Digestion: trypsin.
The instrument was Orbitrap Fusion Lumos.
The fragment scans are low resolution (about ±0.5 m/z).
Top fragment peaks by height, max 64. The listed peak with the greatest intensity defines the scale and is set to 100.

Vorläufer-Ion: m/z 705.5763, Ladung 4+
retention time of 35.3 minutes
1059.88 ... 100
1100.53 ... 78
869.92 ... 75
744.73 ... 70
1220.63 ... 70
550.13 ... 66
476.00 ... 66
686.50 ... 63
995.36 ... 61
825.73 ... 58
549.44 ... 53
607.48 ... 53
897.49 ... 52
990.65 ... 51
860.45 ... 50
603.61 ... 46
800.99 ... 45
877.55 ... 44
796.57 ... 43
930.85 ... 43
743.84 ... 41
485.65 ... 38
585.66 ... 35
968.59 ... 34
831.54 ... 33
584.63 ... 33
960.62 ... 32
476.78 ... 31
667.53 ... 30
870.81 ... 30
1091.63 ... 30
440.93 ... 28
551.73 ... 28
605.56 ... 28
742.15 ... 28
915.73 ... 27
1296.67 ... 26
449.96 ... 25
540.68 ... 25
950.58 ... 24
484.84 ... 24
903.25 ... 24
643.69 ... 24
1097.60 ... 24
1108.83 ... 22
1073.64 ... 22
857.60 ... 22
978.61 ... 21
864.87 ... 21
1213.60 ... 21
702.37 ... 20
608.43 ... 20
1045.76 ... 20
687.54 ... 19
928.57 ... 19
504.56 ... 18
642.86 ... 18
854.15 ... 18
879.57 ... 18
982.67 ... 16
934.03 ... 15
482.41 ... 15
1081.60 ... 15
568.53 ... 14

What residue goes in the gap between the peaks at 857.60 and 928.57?
For a gap of 70.97, the match is alanine (A), with residue mass 71.04.

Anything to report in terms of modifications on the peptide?
Modifications to report: none.

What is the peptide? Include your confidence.
IEAERDYLTELDSAIGDADHGGNMAR (0.99)

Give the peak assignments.
- y11, 1100.53
- b10, 1220.63
- y14^2, 686.50
- y12^2, 607.48
- b8, 990.65
- b7, 877.55
- y15^2, 743.84
- b11^2, 667.53
- b9, 1091.63
- y6, 605.56
- y18^2, 915.73
- b9-H2O, 1073.64
- y8, 857.60
- y17^2, 864.87
- y12, 1213.60
- y9, 928.57
- y13^2, 642.86

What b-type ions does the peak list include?
b7, b8, b9, b10 and b11.